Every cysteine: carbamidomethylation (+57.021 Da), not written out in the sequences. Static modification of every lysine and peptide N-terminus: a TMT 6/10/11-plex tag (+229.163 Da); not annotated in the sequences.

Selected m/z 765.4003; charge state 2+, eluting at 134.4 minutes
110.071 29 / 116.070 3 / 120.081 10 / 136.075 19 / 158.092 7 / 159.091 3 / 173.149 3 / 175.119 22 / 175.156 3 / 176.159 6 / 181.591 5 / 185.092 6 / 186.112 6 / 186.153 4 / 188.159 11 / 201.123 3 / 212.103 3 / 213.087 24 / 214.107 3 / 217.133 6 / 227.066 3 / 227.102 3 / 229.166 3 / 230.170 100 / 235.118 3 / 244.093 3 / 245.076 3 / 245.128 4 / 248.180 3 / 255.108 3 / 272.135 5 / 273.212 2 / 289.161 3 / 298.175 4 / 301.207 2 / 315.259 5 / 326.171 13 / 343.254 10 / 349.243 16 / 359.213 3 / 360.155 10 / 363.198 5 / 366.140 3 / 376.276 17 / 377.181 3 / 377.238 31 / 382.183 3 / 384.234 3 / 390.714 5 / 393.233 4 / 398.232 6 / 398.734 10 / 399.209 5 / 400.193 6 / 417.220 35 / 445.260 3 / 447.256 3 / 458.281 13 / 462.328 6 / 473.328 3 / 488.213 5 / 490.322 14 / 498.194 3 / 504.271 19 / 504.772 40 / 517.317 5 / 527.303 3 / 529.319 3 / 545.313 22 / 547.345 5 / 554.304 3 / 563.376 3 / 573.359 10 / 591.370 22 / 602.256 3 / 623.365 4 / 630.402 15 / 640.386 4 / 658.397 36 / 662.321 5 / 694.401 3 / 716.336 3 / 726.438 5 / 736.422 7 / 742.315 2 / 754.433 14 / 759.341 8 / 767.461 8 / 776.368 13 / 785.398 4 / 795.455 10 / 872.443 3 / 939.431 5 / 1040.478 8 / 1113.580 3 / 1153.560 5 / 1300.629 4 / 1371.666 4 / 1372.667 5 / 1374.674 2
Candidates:
1) FITYPFDQNR (99%)
Modified residues: only the fixed ones
Elemental formula: C69[13C]4H105N16[15N]O19
Theoretical neutral mass: 1528.7877 Da
Error: -1.1 ppm
Intensity explained: 45%
Residues whose order the peaks leave open: P5-D7
Marked peaks: 175.119 [y1], 289.161 [y2], 417.220 [y3], 776.368 [y6], 939.431 [y7], 1040.478 [y8], 1153.560 [y9], 377.238 [b1], 490.322 [b2], 591.370 [b3], 754.433 [b4], 1113.580 [b7], 158.092 [y1-NH3], 272.135 [y2-NH3], 399.209 [y3-H2O], 400.193 [y3-NH3], 759.341 [y6-NH3], 573.359 [b3-H2O], 736.422 [b4-H2O], 349.243 [a1], 462.328 [a2], 563.376 [a3], 726.438 [a4], 360.155 [int PFD], 488.213 [int PFDQ], 602.256 [int PFDQN], 120.081 [immonium F], 136.075 [immonium Y], 230.170 [tag ion]

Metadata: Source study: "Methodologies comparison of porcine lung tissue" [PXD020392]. The sample was prepared from Sus scrofa domesticus. Sample conditions: material: lung tissue; tmt mix: control and hydrogen sulfide inhalation lung samples; fraction: fraction 4. The enzyme used for digestion was trypsin. Fragmentation by HCD; spectra measured on Orbitrap Fusion Lumos.